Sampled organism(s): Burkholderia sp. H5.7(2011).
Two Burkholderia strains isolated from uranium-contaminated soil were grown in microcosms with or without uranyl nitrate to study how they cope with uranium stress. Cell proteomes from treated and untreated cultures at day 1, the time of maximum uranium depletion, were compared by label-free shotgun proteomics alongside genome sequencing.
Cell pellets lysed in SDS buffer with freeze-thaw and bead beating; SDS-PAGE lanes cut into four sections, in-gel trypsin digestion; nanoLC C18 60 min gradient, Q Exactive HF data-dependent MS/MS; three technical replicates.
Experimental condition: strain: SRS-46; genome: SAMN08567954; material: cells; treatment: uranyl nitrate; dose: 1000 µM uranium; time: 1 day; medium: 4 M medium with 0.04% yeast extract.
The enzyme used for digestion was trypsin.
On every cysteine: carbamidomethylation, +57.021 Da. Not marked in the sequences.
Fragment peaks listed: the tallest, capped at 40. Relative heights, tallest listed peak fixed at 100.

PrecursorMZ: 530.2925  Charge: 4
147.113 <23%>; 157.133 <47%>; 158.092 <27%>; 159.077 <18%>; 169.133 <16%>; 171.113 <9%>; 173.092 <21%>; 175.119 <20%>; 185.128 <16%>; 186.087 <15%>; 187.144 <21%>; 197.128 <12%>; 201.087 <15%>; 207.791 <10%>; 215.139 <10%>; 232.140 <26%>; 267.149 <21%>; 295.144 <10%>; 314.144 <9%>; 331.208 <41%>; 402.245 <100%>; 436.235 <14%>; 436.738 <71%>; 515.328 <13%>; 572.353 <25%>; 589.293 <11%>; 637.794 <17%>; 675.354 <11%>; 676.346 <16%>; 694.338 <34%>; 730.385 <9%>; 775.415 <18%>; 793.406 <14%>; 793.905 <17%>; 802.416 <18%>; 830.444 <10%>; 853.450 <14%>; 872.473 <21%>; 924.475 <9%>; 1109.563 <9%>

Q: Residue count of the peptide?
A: 21 residues in total.

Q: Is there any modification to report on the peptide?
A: No, none to report.

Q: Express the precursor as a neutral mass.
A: Computed: 2117.141 Da. Method: (m/z − 1.00728) × 4.

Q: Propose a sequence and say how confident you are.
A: NAQGKPELVHTLNGSGLAVGR [near certain, 99%]

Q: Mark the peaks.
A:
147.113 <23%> none; 157.133 <47%> int LA-CO; 158.092 <27%> a2; 159.077 <18%> none; 169.133 <16%> none; 171.113 <9%> int GL; 173.092 <21%> none; 175.119 <20%> y1; 185.128 <16%> int LA; 186.087 <15%> b2; 187.144 <21%> int TL-CO; 197.128 <12%> int TL-H2O; 201.087 <15%> none; 207.791 <10%> none; 215.139 <10%> int TL; 232.140 <26%> y2; 267.149 <21%> none; 295.144 <10%> none; 314.144 <9%> b3; 331.208 <41%> y3; 402.245 <100%> y4; 436.235 <14%> none; 436.738 <71%> none; 515.328 <13%> y5; 572.353 <25%> y6; 589.293 <11%> none; 637.794 <17%> none; 675.354 <11%> none; 676.346 <16%> none; 694.338 <34%> none; 730.385 <9%> b14 2+; 775.415 <18%> none; 793.406 <14%> b16-H2O 2+; 793.905 <17%> b16-NH3 2+; 802.416 <18%> b16 2+; 830.444 <10%> y9; 853.450 <14%> none; 872.473 <21%> none; 924.475 <9%> none; 1109.563 <9%> none